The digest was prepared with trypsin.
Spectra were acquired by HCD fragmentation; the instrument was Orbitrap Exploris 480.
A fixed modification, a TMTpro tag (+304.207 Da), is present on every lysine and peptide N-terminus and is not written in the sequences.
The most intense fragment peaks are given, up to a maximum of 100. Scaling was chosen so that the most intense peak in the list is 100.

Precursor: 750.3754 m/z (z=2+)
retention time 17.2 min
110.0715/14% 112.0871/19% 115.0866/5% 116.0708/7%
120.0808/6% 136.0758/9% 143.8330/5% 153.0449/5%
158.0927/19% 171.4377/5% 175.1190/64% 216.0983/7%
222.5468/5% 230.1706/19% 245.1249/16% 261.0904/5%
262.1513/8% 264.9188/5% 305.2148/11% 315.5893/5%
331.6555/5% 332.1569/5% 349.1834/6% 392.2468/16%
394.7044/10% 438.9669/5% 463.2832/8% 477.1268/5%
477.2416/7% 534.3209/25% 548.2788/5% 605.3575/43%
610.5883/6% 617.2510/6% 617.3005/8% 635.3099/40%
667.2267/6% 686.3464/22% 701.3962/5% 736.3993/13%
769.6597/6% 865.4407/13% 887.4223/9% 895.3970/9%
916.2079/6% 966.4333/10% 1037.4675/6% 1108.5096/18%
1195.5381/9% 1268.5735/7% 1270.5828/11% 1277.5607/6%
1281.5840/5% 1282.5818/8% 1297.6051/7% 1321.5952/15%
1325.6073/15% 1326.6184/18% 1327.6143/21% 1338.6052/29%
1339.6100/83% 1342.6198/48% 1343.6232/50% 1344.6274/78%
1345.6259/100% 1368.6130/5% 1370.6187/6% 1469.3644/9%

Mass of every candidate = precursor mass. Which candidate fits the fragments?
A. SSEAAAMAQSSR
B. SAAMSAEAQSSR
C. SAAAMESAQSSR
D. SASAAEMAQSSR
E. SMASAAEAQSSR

The answer is C, SAAAMESAQSSR.

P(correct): 0.99
Fragment matches:
mz,ion
112.0871,imm. R-NH3
158.0927,y_1-NH3
175.1190,y_1
245.1249,y_2-NH3
262.1513,y_2
305.2148,whole tag
332.1569,y_3-NH3
349.1834,y_3
392.2468,b_1
463.2832,b_2
477.2416,y_4
534.3209,b_3
548.2788,y_5
605.3575,b_4
617.3005,y_6-H2O
635.3099,y_6
736.3993,b_5
865.4407,b_6
895.3970,y_8
966.4333,y_9
1037.4675,y_10
1108.5096,y_11